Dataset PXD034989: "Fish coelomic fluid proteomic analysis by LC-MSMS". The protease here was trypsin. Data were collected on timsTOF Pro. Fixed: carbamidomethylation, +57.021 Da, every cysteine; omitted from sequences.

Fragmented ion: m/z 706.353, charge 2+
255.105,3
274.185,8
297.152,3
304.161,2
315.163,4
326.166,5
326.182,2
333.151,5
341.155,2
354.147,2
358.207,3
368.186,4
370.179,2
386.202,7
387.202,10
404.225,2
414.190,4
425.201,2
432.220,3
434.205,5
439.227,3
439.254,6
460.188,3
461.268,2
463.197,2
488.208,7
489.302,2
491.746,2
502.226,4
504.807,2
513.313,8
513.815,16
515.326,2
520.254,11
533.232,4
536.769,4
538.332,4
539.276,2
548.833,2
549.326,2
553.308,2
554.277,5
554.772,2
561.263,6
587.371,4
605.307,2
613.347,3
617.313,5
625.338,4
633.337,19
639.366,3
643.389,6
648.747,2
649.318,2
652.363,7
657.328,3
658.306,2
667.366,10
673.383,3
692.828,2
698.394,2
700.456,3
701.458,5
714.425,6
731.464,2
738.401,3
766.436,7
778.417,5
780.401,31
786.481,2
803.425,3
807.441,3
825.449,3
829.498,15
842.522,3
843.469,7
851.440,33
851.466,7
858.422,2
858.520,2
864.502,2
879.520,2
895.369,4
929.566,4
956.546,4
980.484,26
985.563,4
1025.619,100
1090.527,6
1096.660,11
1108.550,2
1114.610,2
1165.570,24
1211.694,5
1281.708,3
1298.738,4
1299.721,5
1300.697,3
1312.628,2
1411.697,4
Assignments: [(274.185, "y(2)"), (304.161, "b(3)"), (333.151, "internal FGQ"), (404.225, "a(4)"), (432.220, "b(4)"), (520.254, "y(4)"), (554.772, "y(9)^2"), (561.263, "b(5)"), (633.337, "y(5)"), (780.401, "y(6)"), (851.440, "y(7)"), (980.484, "y(8)"), (1090.527, "y(9)-H2O"), (1108.550, "y(9)"), (1165.570, "y(10)"), (1312.628, "y(11)"), (1411.697, "precursor")]
Candidate peptides: {"VFGQEAFLMDVR": "very strong, 99%"}
Formula: C64H98N16O18S | Calculated monoisotopic mass: 1410.6966 Da | Intensity explained: 30% | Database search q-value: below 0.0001 | Measured neutral mass: 1410.691 Da | Order taken from the database: M9-D10, V11-R12